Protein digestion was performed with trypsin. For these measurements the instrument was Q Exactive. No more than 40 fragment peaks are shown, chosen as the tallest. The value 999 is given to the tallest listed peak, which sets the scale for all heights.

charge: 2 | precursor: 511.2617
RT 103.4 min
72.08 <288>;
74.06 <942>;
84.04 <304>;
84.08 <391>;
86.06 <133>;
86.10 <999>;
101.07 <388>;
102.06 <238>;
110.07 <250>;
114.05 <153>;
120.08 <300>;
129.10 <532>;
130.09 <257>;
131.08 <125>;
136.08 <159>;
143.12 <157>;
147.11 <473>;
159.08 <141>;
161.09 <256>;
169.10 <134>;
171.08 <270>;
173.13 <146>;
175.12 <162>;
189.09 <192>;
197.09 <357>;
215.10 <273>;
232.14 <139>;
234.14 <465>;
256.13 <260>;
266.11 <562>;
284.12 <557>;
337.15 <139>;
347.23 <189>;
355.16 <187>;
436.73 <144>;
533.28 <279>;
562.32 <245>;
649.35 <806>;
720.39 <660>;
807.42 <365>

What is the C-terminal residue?
K (lysine).

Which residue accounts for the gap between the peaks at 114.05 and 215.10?
Observed difference: 101.05. Matching residue: threonine (T). Residue mass: 101.05.

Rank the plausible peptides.
* [Acetyl]-ATSASSQLSK 0.99

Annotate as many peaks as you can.
147.11 y1, 234.14 y2, 347.23 y3, 562.32 y5, 649.35 y6, 720.39 y7, 807.42 y8, 114.05 b1, 215.10 b2, 129.10 y1-H2O, 130.09 y1-NH3, 197.09 b2-H2O, 284.12 b3-H2O, 355.16 b4-H2O, 86.06 a1, 131.08 int(SA-CO), 159.08 int(SA), 161.09 int(TS-CO), 171.08 int(TS-H2O), 189.09 int(TS), 74.06 imm T, 84.04 imm Q-NH3, 84.08 imm K-NH3, 86.10 imm L/I, 101.07 imm Q

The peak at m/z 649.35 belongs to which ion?
Peak at m/z 649.35, assigned y6: the last 6 residues (SSQLSK), charge 1+.

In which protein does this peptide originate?
Glutamine synthetase (glula, Q7T2P7), residues 2 to 11.

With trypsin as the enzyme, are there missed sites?
It has none.